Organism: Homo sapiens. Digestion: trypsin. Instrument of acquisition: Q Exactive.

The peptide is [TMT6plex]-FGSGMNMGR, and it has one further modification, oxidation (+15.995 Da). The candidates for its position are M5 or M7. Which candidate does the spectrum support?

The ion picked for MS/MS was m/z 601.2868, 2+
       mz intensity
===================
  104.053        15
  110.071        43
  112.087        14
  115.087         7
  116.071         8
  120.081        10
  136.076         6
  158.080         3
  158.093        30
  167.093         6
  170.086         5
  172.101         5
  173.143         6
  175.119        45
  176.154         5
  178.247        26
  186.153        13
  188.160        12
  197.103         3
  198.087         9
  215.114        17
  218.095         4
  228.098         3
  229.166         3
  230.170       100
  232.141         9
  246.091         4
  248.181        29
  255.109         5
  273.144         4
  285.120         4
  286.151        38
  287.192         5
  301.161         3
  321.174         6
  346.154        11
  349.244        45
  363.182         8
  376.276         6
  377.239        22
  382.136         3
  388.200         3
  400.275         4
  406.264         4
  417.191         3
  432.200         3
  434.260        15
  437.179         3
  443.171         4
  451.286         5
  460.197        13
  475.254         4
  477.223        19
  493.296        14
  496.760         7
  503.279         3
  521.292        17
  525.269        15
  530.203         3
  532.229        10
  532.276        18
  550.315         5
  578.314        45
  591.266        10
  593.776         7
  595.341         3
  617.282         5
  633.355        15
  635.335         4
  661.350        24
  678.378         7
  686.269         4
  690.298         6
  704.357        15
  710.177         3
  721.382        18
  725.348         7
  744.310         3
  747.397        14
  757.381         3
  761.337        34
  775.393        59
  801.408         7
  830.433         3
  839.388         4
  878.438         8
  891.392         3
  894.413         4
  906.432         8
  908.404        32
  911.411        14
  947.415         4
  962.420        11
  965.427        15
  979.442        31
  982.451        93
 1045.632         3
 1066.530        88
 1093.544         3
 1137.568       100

Modification at M5 explains y3 at 363.182, y4 at 477.223 and b5 at 725.348; modification at M7 does not. M5 is the site: [TMT6plex]-FGSGM[Oxidation]NMGR.

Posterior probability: 0.99
Fragment ions: 175.119: y1, 232.141: y2, 363.182: y3, 477.223: y4, 377.239: b1, 434.260: b2, 521.292: b3, 578.314: b4, 725.348: b5, 839.388: b6, 158.093: y1-NH3, 215.114: y2-NH3, 346.154: y3-NH3, 460.197: y4-NH3, 617.282: y6-CH4SO, 761.337: y8-CH4SO, 503.279: b3-H2O, 661.350: b5-CH4SO, 775.393: b6-CH4SO, 906.432: b7-CH4SO, 349.244: a1, 406.264: a2, 493.296: a3, 550.315: a4, 104.053: immonium M, 112.087: immonium R-NH3, 120.081: immonium F, 230.170: whole tag